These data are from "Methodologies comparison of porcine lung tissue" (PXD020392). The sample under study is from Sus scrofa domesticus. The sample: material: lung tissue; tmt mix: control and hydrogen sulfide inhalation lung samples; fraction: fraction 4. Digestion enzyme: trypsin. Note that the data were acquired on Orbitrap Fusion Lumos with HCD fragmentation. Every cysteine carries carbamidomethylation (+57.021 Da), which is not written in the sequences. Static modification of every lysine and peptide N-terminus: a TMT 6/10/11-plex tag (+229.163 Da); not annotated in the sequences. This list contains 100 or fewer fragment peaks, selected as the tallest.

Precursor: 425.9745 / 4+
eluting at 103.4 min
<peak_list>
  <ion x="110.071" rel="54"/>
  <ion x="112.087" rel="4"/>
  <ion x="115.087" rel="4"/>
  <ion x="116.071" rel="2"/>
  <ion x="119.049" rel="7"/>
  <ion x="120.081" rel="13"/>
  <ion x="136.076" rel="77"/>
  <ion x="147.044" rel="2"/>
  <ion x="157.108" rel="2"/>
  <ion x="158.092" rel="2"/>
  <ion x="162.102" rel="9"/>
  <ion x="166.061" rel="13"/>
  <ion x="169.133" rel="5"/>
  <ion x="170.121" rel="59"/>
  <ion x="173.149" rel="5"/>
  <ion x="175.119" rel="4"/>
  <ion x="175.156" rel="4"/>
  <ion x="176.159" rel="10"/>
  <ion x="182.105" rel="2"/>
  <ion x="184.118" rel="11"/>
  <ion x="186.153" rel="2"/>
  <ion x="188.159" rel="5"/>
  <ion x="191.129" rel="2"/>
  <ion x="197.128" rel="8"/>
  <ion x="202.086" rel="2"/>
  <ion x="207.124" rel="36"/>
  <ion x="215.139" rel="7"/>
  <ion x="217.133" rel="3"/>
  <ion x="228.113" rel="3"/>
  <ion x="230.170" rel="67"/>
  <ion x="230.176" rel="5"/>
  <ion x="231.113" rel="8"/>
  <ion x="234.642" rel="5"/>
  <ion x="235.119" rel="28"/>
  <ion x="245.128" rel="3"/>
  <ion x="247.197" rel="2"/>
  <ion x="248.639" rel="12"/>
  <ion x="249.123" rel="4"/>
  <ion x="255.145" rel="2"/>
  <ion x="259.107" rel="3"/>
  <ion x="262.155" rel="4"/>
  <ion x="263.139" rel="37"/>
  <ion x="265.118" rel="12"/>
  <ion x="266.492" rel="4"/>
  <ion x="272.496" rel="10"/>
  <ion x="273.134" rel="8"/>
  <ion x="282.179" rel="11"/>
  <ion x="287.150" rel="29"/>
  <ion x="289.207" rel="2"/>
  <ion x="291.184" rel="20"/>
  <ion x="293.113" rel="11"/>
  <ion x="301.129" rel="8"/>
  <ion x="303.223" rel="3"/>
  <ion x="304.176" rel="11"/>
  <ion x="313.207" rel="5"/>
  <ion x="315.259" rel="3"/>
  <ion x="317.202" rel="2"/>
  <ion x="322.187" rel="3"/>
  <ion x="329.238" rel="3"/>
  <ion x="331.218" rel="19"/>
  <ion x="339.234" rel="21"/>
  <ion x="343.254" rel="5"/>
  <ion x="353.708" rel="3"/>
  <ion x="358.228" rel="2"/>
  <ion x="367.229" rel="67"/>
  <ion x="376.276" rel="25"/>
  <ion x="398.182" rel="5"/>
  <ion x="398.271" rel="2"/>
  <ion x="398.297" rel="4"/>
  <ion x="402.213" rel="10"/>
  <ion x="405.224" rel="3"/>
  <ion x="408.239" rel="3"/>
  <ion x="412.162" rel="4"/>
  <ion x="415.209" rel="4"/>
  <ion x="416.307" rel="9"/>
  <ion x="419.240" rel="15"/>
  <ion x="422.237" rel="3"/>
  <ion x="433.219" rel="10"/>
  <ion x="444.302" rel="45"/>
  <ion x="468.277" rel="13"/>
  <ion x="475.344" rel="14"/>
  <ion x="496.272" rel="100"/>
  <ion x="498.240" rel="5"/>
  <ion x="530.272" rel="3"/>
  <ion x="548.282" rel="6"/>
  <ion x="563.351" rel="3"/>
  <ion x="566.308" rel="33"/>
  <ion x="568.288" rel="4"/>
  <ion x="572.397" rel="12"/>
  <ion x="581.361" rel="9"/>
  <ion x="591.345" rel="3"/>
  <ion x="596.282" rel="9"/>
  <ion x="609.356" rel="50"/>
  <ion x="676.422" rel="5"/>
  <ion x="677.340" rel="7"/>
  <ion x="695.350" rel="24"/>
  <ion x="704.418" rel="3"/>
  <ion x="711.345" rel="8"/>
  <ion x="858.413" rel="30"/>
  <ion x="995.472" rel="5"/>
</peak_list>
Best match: HEIPHYEFRPF
Confidence: almost certain
Also possible: n/a
Calculated mass: 1699.8674 Da | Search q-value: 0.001 | Precursor neutral mass: 1699.869 Da | Cleavage: one end was not made by the enzyme
Annotation:
| m/z | ion |
|---|---|
| 496.27 | b2+ |
| 136.08 | Y immonium |
| 230.17 | tag ion |
| 367.23 | b1+ |
| 110.07 | H immonium |
| 609.36 | b3+ |
| 263.14 | y2+ |
| 207.12 | PH-CO internal |
| 566.31 | y4+ |
| 858.41 | y6+ |
| 235.12 | PH internal |
| 695.35 | y5+ |
| 339.23 | a1+ |
| 419.24 | y3+ |
| 120.08 | F immonium |
| 468.28 | a2+ |
| 248.64 | b2++ |
| 265.12 | YE-CO internal |
| 293.11 | YE internal |
| 304.18 | FR internal |
| 184.12 | b1++ |
| 402.21 | y3-NH3+ |
| 433.22 | EFR internal |
| 596.28 | YEFR internal |
| 581.36 | a3+ |
| 273.13 | HY-CO internal |
| 301.13 | HY internal |
| 677.34 | y5-H2O+ |
| 995.47 | y7+ |
| 398.18 | PHY internal |
| 498.24 | y7++ |
| 568.29 | b7++ |
| 112.09 | R-NH3 immonium |
| 415.21 | EFR-H2O internal |
| 422.24 | b5++ |
| 245.13 | y2-H2O+ |
| 591.35 | b3-H2O+ |
| 530.27 | EFRP internal |
| 353.71 | b4++ |